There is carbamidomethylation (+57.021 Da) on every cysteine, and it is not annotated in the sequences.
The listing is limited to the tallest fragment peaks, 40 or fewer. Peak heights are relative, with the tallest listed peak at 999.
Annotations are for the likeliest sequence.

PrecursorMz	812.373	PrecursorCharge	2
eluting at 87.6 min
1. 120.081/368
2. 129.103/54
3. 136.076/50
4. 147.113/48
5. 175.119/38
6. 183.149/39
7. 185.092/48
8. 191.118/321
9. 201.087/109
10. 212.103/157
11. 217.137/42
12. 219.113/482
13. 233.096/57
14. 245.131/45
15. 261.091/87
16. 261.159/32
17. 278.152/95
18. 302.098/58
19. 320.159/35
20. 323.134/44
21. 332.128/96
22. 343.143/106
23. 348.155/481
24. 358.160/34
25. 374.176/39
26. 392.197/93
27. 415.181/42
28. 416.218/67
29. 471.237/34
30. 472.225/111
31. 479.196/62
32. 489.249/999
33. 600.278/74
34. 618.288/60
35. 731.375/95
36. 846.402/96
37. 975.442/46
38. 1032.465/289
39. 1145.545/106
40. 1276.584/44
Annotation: 120.081: imm(F) | 129.103: y1-H2O | 147.113: y1 | 191.118: a2 | 201.087: AE internal | 212.103: PN internal | 217.137: ML-CO internal | 219.113: b2 | 233.096: EM-CO internal | 245.131: ML internal | 261.091: EM internal | 278.152: y2 | 302.098: GED internal | 320.159: a3 | 332.128: AEM internal | 343.143: PNM internal | 348.155: b3 | 358.160: EDL internal | 374.176: EML internal | 392.197: y3 | 415.181: LGED internal | 471.237: y4-H2O | 472.225: y4-NH3 | 479.196: b4 | 489.249: y4 | 600.278: y5-H2O | 618.288: y5 | 731.375: y6 | 846.402: y7 | 975.442: y8 | 1032.465: y9 | 1145.545: y10 | 1276.584: y11
Matches:
* FAEMLGEDLEPNMK [firm, 99%]
Modifications: none
Theoretical neutral mass: 1622.7320 Da
Share of listed intensity explained: 94%
Bonds covered: 12 of 13
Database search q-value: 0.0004
Observed mass: 1622.731 Da
Stretches of unproven order: F1-A2

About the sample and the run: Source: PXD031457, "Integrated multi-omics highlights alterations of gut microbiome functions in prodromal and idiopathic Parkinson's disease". Digestion enzyme: trypsin. For these measurements the instrument was Q Exactive HF.